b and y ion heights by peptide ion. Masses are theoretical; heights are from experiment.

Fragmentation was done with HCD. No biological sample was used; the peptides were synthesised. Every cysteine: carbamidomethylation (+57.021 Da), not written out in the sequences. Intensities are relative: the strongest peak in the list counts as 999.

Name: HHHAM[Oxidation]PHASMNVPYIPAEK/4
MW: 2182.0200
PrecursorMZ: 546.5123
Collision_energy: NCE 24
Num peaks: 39
147.113 13 y(1)
222.626 14 y(4)^2+
242.114 1 b(4)^2+
243.108 1 b(6)^3+
275.125 57 b(2)
276.155 8 y(2)
279.168 5 y(5)^2+
315.632 2 b(5)^2+
341.484 9 b(9)^3+
347.193 4 y(3)
385.164 15 b(10)^3+
409.226 587 y(7)^2+
412.184 6 b(3)
423.178 254 b(11)^3+
432.688 9 b(7)^2+
444.245 219 y(4)
456.201 37 b(12)^3+
458.761 9 y(8)^2+
468.206 21 b(8)^2+
483.221 5 b(4)
488.552 10 b(13)^3+
511.722 29 b(9)^2+
542.907 2 b(14)^3+
557.329 67 y(5)
577.243 70 b(10)^2+
591.288 2 y(16)^3+
630.257 19 b(5)
634.264 999 b(11)^2+
636.975 4 y(17)^3+
683.798 353 b(12)^2+
720.393 78 y(6)
732.325 4 b(13)^2+
777.393 7 y(14)^2+
813.856 36 b(14)^2+
817.445 407 y(7)
864.368 4 b(7)
870.398 3 b(15)^2+
916.514 3 y(8)
935.405 2 b(8)

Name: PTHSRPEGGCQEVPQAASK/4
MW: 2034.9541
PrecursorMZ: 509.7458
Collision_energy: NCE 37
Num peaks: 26
147.113 75 y(1)
199.108 73 b(2)
226.122 279 b(6)^3+
234.145 90 y(2)
301.169 190 y(6)^2+
305.182 79 y(3)
307.151 12 b(9)^3+
336.167 35 b(3)
376.219 261 y(4)
403.201 17 b(7)^2+
423.199 13 b(4)
431.712 16 b(8)^2+
460.223 172 b(9)^2+
504.278 72 y(5)
540.238 261 b(10)^2+
559.269 46 y(10)^2+
579.300 82 b(5)
601.330 999 y(6)
604.267 325 b(11)^2+
668.789 153 b(12)^2+
700.399 50 y(7)
805.395 31 b(7)
919.434 53 y(17)^2+
919.438 53 b(9)
1079.469 56 b(10)
1207.527 24 b(11)

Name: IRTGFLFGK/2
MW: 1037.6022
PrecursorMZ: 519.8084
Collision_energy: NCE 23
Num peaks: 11
147.113 400 y(1)
204.134 757 y(2)
270.192 85 b(2)
351.203 440 y(3)
464.287 60 y(4)
575.330 120 b(5)
611.355 94 y(5)
688.414 807 b(6)
769.424 227 y(7)
835.482 999 b(7)
892.504 664 b(8)

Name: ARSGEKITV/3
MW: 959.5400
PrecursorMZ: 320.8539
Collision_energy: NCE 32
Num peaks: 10
118.086 472 y(1)
219.134 173 y(2)
228.146 244 b(2)
315.172 200 b(6)^2+
371.714 279 b(7)^2+
372.199 426 b(4)
422.238 65 b(8)^2+
460.313 44 y(4)
501.242 999 b(5)
629.337 918 b(6)

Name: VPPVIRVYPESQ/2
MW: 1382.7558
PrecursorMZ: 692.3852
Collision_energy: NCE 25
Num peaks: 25
147.076 23 y(1)
197.128 244 b(2)
234.108 35 y(2)
294.181 17 b(3)
393.250 15 b(4)
460.204 145 y(4)
462.787 4 b(8)^2+
506.334 11 b(5)
511.313 8 b(9)^2+
575.835 21 b(10)^2+
594.325 28 y(10)^2+
619.351 32 b(11)^2+
623.267 20 y(5)
642.851 999 y(11)^2+
662.435 14 b(6)
722.336 4 y(6)
761.503 26 b(7)
878.437 22 y(7)
924.567 170 b(8)
991.521 28 y(8)
1090.589 24 y(9)
1150.662 45 b(10)
1187.642 678 y(10)
1237.694 23 b(11)
1284.695 17 y(11)

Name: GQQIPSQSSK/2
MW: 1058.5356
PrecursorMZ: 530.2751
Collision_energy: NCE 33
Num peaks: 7
147.113 71 y(1)
186.087 269 b(2)
314.146 274 b(3)
427.230 82 b(4)
633.320 999 y(6)
746.404 197 y(7)
874.463 135 y(8)

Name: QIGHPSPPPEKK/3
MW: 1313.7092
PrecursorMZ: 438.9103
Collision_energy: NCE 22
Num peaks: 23
138.108 33 y(2)^2+
147.113 158 y(1)
242.150 81 b(2)
275.208 256 y(2)
299.682 37 y(5)^2+
310.661 113 b(6)^2+
348.208 999 y(6)^2+
391.724 17 y(7)^2+
404.250 21 y(3)
436.230 144 b(4)
440.250 871 y(8)^2+
501.303 619 y(4)
508.780 26 y(9)^2+
520.762 60 b(10)^2+
537.291 486 y(10)^2+
584.809 51 b(11)^2+
593.833 135 y(11)^2+
598.356 476 y(5)
620.315 120 b(6)
695.409 573 y(6)
782.441 25 y(7)
879.493 129 y(8)
1040.516 18 b(10)